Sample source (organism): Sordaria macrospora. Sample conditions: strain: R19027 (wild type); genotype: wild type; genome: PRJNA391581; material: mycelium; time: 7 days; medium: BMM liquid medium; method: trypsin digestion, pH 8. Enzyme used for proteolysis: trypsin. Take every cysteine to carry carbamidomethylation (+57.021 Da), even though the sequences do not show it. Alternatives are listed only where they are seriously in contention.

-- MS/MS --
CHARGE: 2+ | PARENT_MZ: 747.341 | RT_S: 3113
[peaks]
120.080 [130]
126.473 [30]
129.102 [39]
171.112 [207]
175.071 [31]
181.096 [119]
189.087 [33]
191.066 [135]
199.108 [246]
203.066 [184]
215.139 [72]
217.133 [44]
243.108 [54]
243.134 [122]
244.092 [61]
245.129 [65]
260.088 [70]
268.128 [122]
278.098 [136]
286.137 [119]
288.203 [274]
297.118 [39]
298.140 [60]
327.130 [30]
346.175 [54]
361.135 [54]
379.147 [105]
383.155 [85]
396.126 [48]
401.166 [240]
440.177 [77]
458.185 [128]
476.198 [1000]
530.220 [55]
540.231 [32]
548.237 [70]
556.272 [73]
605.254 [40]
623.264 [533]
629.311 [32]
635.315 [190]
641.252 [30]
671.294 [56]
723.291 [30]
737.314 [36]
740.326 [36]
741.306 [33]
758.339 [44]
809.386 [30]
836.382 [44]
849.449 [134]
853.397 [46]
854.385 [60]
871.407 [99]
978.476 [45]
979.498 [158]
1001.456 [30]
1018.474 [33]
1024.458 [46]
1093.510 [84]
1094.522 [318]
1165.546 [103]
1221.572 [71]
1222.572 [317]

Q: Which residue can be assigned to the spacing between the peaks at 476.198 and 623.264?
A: The two peaks differ by 147.066; this matches phenylalanine (F), residue mass 147.068.

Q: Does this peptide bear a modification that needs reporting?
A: No modifications to list.

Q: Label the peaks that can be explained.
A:
* 191.066 = y2 +DG
* 278.098 = y3 +S
* 379.147 = y4 +T
* 476.198 = y5 +P
* 623.264 = y6 +F
* 243.134 = b2 +IE
* 556.272 = b5 +ANQ
* 671.294 = b6 +D
* 871.407 = b8 +TV
* 1018.474 = b9 +F
* 260.088 = y3-H2O
* 361.135 = y4-H2O
* 458.185 = y5-H2O
* 605.254 = y6-H2O
* 853.397 = b8-H2O
* 854.385 = b8-NH3
* 1001.456 = b9-NH3
* 215.139 = a2
* 171.112 = internal-PT-CO
* 175.071 = internal-SD-CO
* 181.096 = internal-PT-H2O
* 189.087 = internal-TS
* 199.108 = internal-PT
* 203.066 = internal-SD
* 217.133 = internal-FP-CO
* 243.108 = internal-NQ
* 244.092 = internal-QD
* 245.129 = internal-FP
* 268.128 = internal-PTS-H2O
* 286.137 = internal-PTS
* 346.175 = internal-FPT
* 401.166 = internal-PTSD
* 120.080 = immonium F

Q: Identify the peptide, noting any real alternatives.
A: IEANQDTVFPTSDG
Match probability: 99%
Next best: none

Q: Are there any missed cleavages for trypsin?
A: No missed sites.

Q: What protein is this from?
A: Peptidase A1 domain-containing protein (SMACR_07843, A0A8S8ZLD4), residues 446 to 459.

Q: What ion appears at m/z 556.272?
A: Peak at m/z 556.272, assigned b5: the first 5 residues (IEANQ), charge 1+.

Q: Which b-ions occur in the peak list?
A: b2, b5, b6, b8 and b9.